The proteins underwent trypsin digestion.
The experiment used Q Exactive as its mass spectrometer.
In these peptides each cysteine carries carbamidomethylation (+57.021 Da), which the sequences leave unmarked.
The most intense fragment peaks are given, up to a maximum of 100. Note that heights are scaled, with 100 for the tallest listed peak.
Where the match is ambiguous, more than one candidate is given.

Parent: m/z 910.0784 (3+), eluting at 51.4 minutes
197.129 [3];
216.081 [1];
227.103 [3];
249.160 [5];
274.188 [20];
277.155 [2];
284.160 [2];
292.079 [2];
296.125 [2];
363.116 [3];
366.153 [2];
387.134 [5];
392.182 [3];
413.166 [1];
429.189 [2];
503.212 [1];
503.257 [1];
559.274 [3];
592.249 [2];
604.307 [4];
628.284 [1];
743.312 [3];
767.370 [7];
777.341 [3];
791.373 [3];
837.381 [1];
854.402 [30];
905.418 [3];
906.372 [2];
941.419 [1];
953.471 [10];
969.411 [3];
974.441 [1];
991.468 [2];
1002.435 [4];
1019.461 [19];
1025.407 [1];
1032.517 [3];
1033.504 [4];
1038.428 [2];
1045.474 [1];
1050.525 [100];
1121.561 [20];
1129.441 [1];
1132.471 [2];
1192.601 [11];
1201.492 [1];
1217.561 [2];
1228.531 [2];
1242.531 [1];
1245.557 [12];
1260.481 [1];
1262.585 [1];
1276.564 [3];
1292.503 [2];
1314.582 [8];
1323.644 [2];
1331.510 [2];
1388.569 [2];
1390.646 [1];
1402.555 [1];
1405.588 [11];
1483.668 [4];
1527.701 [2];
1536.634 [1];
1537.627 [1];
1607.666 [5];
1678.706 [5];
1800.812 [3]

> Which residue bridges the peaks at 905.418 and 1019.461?
They sit 114.043 apart, and that matches asparagine (N) (residue mass 114.043).

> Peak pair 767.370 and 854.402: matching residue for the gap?
Gap: 87.032 | Match: serine (S) | Residue mass: 87.032

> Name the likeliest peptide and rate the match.
LYDYVHNNPECMAAPVSYTNDVR
Probability correct: 0.99

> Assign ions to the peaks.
{"int. PV": 197.13, "int. PE": 227.10, "a(2)": 249.16, "y(2)": 274.19, "b(2)": 277.16, "int. PVS": 284.16, "int. CM": 292.08, "int. CMA": 363.12, "int. HNN": 366.15, "int. PEC": 387.13, "b(3)": 392.18, "y(4)": 503.26, "y(5)": 604.31, "y(6)": 767.37, "b(6)": 791.37, "y(7)-NH3": 837.38, "y(7)": 854.40, "b(7)": 905.42, "y(8)": 953.47, "a(8)": 991.47, "b(8)-NH3": 1002.44, "b(8)": 1019.46, "y(9)-H2O": 1032.52, "y(9)-NH3": 1033.50, "y(9)": 1050.53, "y(10)": 1121.56, "y(11)": 1192.60, "a(10)": 1217.56, "b(10)-NH3": 1228.53, "b(10)": 1245.56, "y(12)": 1323.64, "b(11)-NH3": 1388.57, "b(11)": 1405.59, "y(13)": 1483.67, "b(12)": 1536.63, "b(12) 13C": 1537.63, "b(13)": 1607.67, "b(14)": 1678.71}

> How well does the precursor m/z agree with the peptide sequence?
The theoretical m/z is 910.0759, which gives an error of +2.8 ppm.

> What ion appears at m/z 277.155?
m/z 277.155 is assigned as b(2), that is, the first 2 residues (LY), charge 1+.